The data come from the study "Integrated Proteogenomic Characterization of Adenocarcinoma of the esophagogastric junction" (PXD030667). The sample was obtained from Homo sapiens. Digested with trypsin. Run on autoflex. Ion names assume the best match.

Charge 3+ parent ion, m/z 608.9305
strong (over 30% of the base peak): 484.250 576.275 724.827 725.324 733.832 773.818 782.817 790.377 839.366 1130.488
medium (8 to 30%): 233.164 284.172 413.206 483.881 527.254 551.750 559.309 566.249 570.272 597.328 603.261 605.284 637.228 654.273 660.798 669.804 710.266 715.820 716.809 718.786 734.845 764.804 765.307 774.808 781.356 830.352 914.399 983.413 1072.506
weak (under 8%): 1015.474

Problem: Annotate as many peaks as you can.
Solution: y2 +HK (284.172) | y3 +E (413.206) | y4 +A (484.250) | y5 +L (597.328) | y11²⁺ (654.273) | y12²⁺ +E (718.786) | y13²⁺ +Q (782.817) | y14²⁺ +L (839.366) | b8 (914.399) | y9-H3PO4 (1015.474) | y10-H3PO4 (1072.506) | y11-H3PO4²⁺ (605.284) | y12-H3PO4²⁺ (669.804) | y13-H3PO4²⁺ (733.832) | y13-H2O²⁺ (773.818) | y14-H3PO4²⁺ (790.377) | y14-H2O²⁺ (830.352) | b7-H2O (781.356) | b9-H3PO4 (983.413) | b10-H3PO4 (1130.488) | a2 (233.164) | parent-H3PO4³⁺ (576.275) | parent-NH3³⁺ (603.261)

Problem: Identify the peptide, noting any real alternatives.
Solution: {"FLQEHGSDS[Phospho]FLAEHK": 0.95, "FLQEHGS[Phospho]DSFLAEHK": 0.05}
These differ only in where the modification sits.

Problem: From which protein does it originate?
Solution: Peptidyl-prolyl cis-trans isomerase FKBP3 (FKBP3, Q00688), residues 28 to 42.